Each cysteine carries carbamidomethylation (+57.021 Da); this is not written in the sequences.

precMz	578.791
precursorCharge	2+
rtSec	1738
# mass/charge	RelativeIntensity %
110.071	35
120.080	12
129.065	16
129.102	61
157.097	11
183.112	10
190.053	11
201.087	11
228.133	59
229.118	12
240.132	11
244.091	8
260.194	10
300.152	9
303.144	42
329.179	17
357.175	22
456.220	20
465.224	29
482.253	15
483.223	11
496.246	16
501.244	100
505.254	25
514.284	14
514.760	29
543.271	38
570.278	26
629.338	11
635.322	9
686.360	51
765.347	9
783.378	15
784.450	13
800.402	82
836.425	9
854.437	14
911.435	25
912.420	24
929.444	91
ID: AGVENGKPTHF
Match confidence: 99%
Could also be: nothing close
Chemical formula: C51H77N15O16 | Calculated mass: 1155.5673 Da | Share of listed intensity explained: 85% | Bond coverage: 9 of 10 | Order not shown by the fragments: P8-T9
Matched peaks: 110.07 is Imm-H; 120.08 is Imm-F; 129.07 is b2; 129.10 is int GV-CO; 157.10 is int GV; 228.13 is b3; 229.12 is int VE; 244.09 is int EN; 303.14 is y2; 329.18 is a4; 357.18 is b4; 456.22 is y8-H2O^2+; 465.22 is y8^2+; 496.25 is b10^2+; 501.24 is y4; 514.76 is y9^2+; 543.27 is y10^2+; 570.28 is parent-NH3^2+; 629.34 is y5; 686.36 is y6; 783.38 is y7-NH3; 800.40 is y7; 836.43 is b9-H2O; 854.44 is b9; 911.44 is y8-H2O; 912.42 is y8-NH3; 929.44 is y8

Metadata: The sample derives from Homo sapiens. Fragmentation mode: HCD.